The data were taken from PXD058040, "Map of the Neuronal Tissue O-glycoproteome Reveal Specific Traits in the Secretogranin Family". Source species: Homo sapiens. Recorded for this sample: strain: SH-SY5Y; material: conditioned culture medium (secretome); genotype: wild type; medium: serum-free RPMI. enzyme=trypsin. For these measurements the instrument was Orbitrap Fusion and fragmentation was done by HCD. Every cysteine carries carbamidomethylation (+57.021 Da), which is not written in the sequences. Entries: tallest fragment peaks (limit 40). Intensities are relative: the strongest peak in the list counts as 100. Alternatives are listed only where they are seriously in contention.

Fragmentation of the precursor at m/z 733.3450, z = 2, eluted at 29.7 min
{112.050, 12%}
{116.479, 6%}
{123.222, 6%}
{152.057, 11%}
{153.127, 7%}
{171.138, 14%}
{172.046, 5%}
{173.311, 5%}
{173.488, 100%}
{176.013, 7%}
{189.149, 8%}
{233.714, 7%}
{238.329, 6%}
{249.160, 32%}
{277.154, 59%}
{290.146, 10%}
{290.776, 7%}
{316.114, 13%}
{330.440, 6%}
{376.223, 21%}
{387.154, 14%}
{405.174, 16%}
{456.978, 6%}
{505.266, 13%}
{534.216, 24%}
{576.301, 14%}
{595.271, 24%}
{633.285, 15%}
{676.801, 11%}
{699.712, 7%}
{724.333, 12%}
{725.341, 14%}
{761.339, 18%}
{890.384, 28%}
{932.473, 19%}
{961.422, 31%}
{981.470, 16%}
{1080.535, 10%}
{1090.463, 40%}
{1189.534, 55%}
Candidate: IYVEAEQVEDDR
Probability: 99%
Formula: C62H96N16O25
Bonds covered: 10 of 11
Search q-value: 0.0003
Cleavage: one end was not made by the enzyme
Stretches of unproven order: D11-R12
Peak labels: y2 = 290.146, y3 = 405.174, y4 = 534.216, y5 = 633.285, y6 = 761.339, y7 = 890.384, y8 = 961.422, y9 = 1090.463, y10 = 1189.534, y10++ = 595.271, y11++ = 676.801, b2 = 277.154, b3 = 376.223, b4 = 505.266, b5 = 576.301, b8 = 932.473, a2 = 249.160, precursor-H2O++ = 724.333